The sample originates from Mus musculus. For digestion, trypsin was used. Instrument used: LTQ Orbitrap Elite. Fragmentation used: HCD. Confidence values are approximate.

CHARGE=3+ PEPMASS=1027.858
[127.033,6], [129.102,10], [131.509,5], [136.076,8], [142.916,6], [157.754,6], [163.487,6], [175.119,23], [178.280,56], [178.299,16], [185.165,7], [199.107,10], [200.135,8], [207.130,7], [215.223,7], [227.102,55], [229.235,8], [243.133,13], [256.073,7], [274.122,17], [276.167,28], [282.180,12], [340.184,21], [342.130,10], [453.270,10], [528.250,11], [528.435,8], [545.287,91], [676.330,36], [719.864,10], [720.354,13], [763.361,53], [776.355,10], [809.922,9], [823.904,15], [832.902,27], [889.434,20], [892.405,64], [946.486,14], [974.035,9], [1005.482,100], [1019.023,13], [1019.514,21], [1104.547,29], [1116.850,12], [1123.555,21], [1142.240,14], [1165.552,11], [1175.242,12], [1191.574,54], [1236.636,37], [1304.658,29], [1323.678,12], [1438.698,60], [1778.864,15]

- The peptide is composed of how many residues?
  Peptide length = 27 residues.

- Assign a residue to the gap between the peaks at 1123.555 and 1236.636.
  Gap of 113.081 observed, consistent with residue mass 113.084 for leucine or isoleucine (L/I).

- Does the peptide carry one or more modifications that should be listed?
  Yes, it carries carbamidomethylation on C2 and carbamidomethylation on C25.

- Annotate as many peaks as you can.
  y1 = 175.12; internal PE-CO = 199.11; internal PE = 227.10; internal EI = 243.13; b2 = 274.12; internal PEI = 340.18; internal DPE = 342.13; internal PEIL = 453.27; y4-NH3 = 528.25; y4 = 545.29; y5 = 676.33; b13 2+ = 719.86; y6 = 763.36; b15-H2O 2+ = 823.90; b15 2+ = 832.90; b16 2+ = 889.43; y7 = 892.41; y8 = 1005.48; y9 = 1104.55; b10 = 1123.56; y10 = 1191.57; b11 = 1236.64; y11 = 1304.66; b12 = 1323.68; b13 = 1438.70

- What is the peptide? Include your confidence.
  {"LC[Carbamidomethyl]VLDLSHNALSDPEILSVLESMPC[Carbamidomethyl]LR": 0.90}

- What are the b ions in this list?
  b2, b10, b11, b12, b13, b15 and b16.

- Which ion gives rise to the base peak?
  Peak at m/z 1005.482, assigned y8: the last 8 residues (LESMPCLR), charge 1+.

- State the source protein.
  Dynein axonemal assembly factor 1 (Dnaaf1, Q9D2H9), residues 216 to 242.

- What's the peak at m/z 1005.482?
  The annotation at m/z 1005.482 is y8, which stands for the last 8 residues (LESMPCLR), charge 1+.